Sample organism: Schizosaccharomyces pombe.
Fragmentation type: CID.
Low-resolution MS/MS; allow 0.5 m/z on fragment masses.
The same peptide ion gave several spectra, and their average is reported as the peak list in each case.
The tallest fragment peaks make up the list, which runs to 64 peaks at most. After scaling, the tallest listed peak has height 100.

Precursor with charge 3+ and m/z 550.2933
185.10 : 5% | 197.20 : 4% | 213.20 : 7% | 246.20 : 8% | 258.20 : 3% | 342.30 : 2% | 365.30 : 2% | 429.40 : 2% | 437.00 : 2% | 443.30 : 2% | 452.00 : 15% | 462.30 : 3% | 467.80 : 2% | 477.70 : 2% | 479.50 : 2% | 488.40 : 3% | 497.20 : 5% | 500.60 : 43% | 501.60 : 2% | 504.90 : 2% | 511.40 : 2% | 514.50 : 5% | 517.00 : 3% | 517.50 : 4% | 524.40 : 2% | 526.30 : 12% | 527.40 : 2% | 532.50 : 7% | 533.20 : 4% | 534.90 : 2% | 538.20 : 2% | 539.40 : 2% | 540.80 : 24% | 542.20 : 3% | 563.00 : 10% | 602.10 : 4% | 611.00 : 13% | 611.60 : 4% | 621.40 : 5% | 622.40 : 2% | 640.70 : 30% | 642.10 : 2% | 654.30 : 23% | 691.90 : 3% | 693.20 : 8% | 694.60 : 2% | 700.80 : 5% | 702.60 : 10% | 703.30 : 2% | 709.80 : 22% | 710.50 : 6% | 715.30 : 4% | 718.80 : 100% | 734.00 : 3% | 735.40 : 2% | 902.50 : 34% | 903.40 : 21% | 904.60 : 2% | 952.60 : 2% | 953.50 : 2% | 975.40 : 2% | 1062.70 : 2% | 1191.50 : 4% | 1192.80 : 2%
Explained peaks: 246.20 (y2 +AR), 710.50 (y6), 611.00 (y12++), 654.30 (y13++ +S), 718.80 (y14++ +E), 517.50 (y15+++ +I), 213.20 (b2 +VI), 429.40 (b4 +ES), 526.30 (b5 +P), 702.60 (b14++), 709.80 (y14-H2O++), 185.10 (a2), 693.20 (b14-H2O++ or y6-NH3), 527.40 (b5 isotope)
Likeliest peptide: VIESPDAAGVHIVDAR
Chance of being right: 90%
Alternatives: -
Modified residues: none
Molecular formula: C71H117N21O24
Calculated monoisotopic mass: 1647.8580 Da
Cleavages seen: 7 of 15
Protein's organism: Schizosaccharomyces pombe
Stretches of unproven order: D6-V10, H11-D14, A15-R16